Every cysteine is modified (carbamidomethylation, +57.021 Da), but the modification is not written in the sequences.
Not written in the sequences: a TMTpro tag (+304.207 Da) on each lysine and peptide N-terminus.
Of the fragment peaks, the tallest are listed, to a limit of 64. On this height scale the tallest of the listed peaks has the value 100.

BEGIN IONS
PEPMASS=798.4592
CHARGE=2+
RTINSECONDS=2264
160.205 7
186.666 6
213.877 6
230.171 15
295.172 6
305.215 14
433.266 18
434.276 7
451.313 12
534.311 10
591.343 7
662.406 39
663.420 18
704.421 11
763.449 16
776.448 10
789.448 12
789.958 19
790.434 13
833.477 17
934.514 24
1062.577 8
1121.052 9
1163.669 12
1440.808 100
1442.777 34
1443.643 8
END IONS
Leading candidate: QTGIETPNK
Probability: 0.99
Other contenders: nothing close
Modifications: only the fixed ones; Elemental formula: C57[13C]14H120N14[15N]4O22; Mass error: -8.6 ppm; Bonds covered: 7 of 8; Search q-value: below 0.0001; Measured neutral mass: 1594.904 Da; Residues the ladder does not order: P7-N8
Peaks accounted for: 433.266 [b1+], 451.313 [y1+], 534.311 [b2+], 591.343 [b3+], 662.406 [y3+], 704.421 [b4+], 763.449 [y4+], 789.448 [parent-H2O++], 789.958 [parent-NH3++], 833.477 [b5+], 934.514 [b6+], 1163.669 [y8+]

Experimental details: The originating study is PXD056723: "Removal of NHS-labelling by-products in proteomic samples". The study covers Homo sapiens and Bos taurus. Sample conditions: strain: Expi293; material: cell line tryptic peptides; treatment: Tris quench. Protease for the digest: trypsin. Acquisition: HCD on Orbitrap Ascend.